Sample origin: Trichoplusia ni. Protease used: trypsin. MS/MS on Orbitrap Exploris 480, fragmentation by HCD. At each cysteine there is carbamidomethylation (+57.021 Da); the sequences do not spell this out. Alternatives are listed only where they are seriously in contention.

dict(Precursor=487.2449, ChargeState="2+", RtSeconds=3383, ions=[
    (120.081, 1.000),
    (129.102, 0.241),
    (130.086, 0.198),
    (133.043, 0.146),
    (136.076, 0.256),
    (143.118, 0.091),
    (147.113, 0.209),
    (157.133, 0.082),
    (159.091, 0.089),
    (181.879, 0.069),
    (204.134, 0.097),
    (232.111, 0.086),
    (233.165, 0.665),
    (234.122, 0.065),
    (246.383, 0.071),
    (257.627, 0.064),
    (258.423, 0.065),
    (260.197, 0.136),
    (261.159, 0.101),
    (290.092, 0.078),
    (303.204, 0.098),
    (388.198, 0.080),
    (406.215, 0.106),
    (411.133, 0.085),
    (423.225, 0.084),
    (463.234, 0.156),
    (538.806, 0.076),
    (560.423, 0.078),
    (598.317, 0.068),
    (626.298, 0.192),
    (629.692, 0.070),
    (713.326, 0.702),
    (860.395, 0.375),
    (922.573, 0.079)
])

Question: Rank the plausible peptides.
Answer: IFSYGMQK
ID confidence: very strong

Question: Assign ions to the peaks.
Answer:
mz,ion
147.113,y1
406.215,y3
463.234,y4
626.298,y5
713.326,y6
860.395,y7
261.159,b2
129.102,y1-18
130.086,y1-17
233.165,a2
120.081,immonium F
136.076,immonium Y

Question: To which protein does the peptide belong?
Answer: Hemolin (LOC113500009, A0A7E5W7H7), residues 1494 to 1501.

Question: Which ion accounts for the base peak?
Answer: Ion immonium F is the peak at m/z 120.081: the immonium ion of phenylalanine.

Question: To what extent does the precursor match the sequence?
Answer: The theoretical value, m/z 487.2442, yields a relative error of +1.4 ppm.